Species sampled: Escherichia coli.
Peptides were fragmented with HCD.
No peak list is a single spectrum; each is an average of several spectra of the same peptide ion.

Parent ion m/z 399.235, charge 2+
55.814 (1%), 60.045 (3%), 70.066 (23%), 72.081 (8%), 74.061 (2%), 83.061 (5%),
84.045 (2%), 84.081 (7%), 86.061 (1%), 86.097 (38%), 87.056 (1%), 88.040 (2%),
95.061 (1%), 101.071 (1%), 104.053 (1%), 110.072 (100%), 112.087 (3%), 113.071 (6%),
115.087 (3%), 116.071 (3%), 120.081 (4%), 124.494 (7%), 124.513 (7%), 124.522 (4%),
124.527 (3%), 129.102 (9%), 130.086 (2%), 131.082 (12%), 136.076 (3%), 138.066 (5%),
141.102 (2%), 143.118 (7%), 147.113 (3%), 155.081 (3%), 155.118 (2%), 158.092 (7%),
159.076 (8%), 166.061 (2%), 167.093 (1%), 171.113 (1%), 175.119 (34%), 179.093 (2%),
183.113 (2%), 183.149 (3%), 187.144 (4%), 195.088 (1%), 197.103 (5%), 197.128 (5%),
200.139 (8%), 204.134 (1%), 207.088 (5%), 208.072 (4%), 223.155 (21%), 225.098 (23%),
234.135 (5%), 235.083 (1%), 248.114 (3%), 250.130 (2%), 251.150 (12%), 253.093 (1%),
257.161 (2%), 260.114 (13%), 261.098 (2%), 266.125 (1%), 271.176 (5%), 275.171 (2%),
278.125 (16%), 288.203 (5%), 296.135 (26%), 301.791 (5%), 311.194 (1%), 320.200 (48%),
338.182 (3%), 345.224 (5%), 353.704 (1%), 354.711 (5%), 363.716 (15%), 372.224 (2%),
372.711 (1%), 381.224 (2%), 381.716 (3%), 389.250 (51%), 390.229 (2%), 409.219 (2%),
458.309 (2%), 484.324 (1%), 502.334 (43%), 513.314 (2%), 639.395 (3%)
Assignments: 175.119 y1, 288.203 y2, 389.250 y3, 502.334 y4, 639.395 y5, 320.200 y5 2+, 363.716 y6 2+, 159.076 b2, 296.135 b3, 409.219 b4, 158.092 y1-NH3, 271.176 y2-NH3, 372.224 y3-NH3, 484.324 y4-H2O, 311.194 y5-H2O 2+, 354.711 y6-H2O 2+, 278.125 b3-H2O, 131.082 a2, 381.224 a4, 390.229 prec-H2O 2+, 197.103 int(SH-CO), 207.088 int(SH-H2O), 223.155 int(HI-CO), 225.098 int(SH), 251.150 int(HI), 338.182 int(SHI), 60.045 S immonium, 74.061 T immonium, 86.097 L/I immonium, 110.072 H immonium, 112.087 R-NH3 immonium
Sequences that fit:
#1 ASHITLR - 99%
Elemental formula: C34H60N12O10
Matched intensity: 70%
Cleavages seen: 6 of 6
Organism: Escherichia coli
Order not fixed by the main ion series: none